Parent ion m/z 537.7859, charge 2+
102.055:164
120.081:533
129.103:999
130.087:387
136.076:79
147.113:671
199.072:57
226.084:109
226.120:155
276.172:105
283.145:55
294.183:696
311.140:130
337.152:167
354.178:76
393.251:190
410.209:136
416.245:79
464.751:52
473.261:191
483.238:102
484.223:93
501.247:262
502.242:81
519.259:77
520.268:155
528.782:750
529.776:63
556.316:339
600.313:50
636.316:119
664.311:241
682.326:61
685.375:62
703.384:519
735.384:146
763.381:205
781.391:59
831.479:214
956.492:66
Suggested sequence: ENKFYVFK (confidence 99%)
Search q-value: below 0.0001; Order not fixed by the main ion series: none
Labelled peaks: {"a1": 102.055, "F immonium": 120.081, "y1-H2O": 129.103, "y1-NH3": 130.087, "Y immonium": 136.076, "y1": 147.113, "b2-H2O": 226.084, "y2-H2O": 276.172, "internal FY-CO": 283.145, "y2": 294.183, "internal FY": 311.140, "b3-H2O": 354.178, "y3": 393.251, "internal FYV": 410.209, "y6^2": 416.245, "y7-NH3^2": 464.751, "y7^2": 473.261, "b4-H2O": 501.247, "b4": 519.259, "precursor-H2O^2": 528.782, "y4": 556.316, "b5-H2O": 664.311, "b5": 682.326, "y5": 703.384, "b6-H2O": 763.381, "b6": 781.391, "y6": 831.479}

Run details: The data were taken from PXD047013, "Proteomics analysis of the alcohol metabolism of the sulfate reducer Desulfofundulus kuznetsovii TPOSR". Source organism: Desulfofundulus sp. TPOSR. Conditions of this sample: strain: TPOSR (DSM 110707); genome: GCF_011393055.1; material: cells; treatment: lactate (20 mM) as electron donor; time: mid-exponential phase. Proteolysis: trypsin. Mass spectrometer: Orbitrap Exploris 480. Fragmentation method: HCD.